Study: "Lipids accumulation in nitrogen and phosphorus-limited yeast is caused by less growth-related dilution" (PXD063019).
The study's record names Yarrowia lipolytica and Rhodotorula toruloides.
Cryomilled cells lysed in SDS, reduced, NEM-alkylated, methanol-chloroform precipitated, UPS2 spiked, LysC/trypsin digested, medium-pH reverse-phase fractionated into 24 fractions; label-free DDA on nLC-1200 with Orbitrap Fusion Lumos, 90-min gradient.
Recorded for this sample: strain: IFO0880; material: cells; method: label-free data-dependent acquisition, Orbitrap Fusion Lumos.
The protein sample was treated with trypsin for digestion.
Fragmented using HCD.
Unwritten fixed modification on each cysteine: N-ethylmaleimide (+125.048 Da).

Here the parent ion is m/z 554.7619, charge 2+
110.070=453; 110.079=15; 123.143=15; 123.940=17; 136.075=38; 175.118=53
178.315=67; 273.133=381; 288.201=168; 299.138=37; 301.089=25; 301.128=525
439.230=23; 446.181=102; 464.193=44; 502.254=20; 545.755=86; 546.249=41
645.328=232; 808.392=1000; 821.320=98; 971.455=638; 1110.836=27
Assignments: 110.070 [imm(H)] | 136.075 [imm(Y)] | 175.118 [y1] | 273.133 [a2] | 288.201 [y2] | 301.128 [b2] | 446.181 [b3-18] | 464.193 [b3] | 545.755 [parent-18^2+] | 546.249 [parent-17^2+] | 645.328 [y6] | 808.392 [y7] | 821.320 [b7] | 971.455 [y8]
ID: HYYGNGEIR (confident)
PTMs: none | Theoretical neutral mass: 1107.5098 Da | Precursor error: -0.5 ppm | Matched intensity: 94% | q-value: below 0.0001 | Peptide ends: one end was not made by the enzyme | Stretches of unproven order: G4-E7